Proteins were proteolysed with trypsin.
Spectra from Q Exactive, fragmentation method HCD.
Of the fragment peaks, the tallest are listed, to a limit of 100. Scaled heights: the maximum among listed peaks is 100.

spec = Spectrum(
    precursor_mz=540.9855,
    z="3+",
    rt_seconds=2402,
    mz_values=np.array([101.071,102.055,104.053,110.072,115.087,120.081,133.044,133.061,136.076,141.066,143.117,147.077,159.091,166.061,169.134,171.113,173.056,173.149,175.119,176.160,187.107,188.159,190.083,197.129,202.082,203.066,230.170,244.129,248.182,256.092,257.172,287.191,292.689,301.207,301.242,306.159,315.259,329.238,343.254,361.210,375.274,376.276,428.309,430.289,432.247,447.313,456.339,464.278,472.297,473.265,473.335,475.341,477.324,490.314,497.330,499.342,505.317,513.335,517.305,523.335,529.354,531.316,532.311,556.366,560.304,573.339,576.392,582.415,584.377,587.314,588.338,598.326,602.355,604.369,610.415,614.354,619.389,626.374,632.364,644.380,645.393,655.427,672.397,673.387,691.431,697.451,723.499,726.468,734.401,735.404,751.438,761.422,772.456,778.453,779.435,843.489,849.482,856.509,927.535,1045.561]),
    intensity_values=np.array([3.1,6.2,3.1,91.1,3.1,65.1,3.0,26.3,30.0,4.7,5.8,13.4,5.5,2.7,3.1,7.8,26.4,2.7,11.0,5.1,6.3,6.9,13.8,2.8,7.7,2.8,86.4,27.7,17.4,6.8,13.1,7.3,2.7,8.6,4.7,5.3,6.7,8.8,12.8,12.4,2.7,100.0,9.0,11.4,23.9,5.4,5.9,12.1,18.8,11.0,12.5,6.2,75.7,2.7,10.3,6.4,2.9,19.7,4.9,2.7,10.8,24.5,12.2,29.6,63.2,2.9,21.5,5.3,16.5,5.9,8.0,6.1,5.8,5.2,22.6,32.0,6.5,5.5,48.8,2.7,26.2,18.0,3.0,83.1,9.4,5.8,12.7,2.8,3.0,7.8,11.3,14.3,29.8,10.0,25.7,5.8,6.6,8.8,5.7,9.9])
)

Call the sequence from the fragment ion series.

The precursor ion at m/z 540.9855 carries charge 3+, so its neutral mass is 1619.935 Da.

With water plus a proton (19.018) as the starting point, the y ladder from the C-terminus reads:
y1 376.276: +357.258 = K(+229.16)
y2 477.324: +101.048 = T
y3 576.392: +99.068 = V
y5 778.453: +202.061 = a gap that may be A + M, or D + S (this step gives no order)
y6 849.482: +71.029 = A
Step from the final y ion to the whole peptide (MH+): 771.46 = a gap (residues unknown)

Stepping through the b ions from the N-terminus, beginning from a proton (1.007):
b1 287.191: +286.184 = G with the terminal +229.16
b2 473.265: +186.074 = W
b3 560.304: +87.039 = S
b4 673.387: +113.083 = L/I
b5 772.456: +99.069 = V
b6 843.489: +71.033 = A
b8 1045.561: +202.072 = a gap that may be A + M, or D + S (this step gives no order)
Going from the last b ion to the whole peptide (MH+ minus water): 557.37 = a gap (residues unknown)

Result: (tmt)-GWSLVA<202.072>VTK(tmt), incomplete where a mass is shown. L = Leu or Ile.

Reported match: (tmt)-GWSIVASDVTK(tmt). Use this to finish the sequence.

202.072 Da is SD, whose residues add up to 202.059.
Total: 1619.929 Da calculated, 1619.935 Da from the precursor.

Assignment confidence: 0.99
Peaks accounted for: W immonium (159.091), intact tag (230.170), b1 (287.191), y1 (376.276), b2 (473.265), y2 (477.324), y8++ (531.316), a3 (532.311), b3 (560.304), y3 (576.392), a4 (645.393), b4 (673.387), y5-NH3 (761.422), b5 (772.456), y5 (778.453), b6 (843.489), y6 (849.482), b8 (1045.561)